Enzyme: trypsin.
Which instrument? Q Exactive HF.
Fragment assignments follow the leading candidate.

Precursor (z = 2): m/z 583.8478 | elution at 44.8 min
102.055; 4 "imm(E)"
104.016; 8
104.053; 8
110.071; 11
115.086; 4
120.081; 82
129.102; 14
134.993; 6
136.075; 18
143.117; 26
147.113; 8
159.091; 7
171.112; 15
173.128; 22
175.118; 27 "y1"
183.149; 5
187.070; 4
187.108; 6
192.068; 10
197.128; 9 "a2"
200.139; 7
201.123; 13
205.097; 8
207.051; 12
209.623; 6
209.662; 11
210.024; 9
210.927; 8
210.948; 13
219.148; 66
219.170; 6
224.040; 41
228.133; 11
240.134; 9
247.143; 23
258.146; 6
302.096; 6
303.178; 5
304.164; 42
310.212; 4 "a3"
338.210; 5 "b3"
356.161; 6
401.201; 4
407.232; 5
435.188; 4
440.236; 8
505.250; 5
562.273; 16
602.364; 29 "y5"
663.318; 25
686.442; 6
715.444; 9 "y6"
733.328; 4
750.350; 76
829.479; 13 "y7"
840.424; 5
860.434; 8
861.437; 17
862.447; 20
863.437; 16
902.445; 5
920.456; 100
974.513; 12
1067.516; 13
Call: [-17.0265]-QIINIGELKR
Confidence in the match: very likely
Modified residues: cyclisation to pyroglutamate on the N-terminus | Formula: C52H91N15O15 | Calculated monoisotopic mass: 1165.6819 Da | Matched intensity: 10% | Cleavages seen: 4 of 9 | Observed mass: 1165.681 Da